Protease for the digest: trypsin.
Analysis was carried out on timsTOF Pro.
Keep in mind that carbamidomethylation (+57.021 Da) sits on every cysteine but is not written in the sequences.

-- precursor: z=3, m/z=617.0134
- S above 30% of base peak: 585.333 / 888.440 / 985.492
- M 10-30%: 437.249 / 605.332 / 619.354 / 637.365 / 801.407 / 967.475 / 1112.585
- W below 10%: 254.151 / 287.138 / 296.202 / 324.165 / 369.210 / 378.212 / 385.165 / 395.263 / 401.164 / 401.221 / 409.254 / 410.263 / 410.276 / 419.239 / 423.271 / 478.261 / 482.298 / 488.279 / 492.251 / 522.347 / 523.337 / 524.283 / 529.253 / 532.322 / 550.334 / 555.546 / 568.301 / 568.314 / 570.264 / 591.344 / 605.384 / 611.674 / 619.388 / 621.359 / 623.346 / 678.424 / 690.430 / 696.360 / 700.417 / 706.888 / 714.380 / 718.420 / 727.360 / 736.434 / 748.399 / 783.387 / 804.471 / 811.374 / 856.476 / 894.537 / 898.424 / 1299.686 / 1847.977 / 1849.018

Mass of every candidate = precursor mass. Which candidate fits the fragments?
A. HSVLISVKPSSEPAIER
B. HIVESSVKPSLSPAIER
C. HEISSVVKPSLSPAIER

The answer is A, HSVLISVKPSSEPAIER.

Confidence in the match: very high
Assignments: 985.492 y9; 585.333 y5; 888.440 y8; 437.249 b4; 801.407 y7; 967.475 y9-H2O; 619.354 b6-H2O; 637.365 b6; 550.334 b5; 1299.686 y12; 718.420 b7-H2O; 714.380 y6; 1849.018 precursor; 532.322 b5-H2O; 401.164 internal-PSSE; 324.165 b3; 736.434 b7; 419.239 b4-H2O; 409.254 a4; 488.279 y4; 706.888 y13++; 696.360 y6-H2O; 856.476 y16++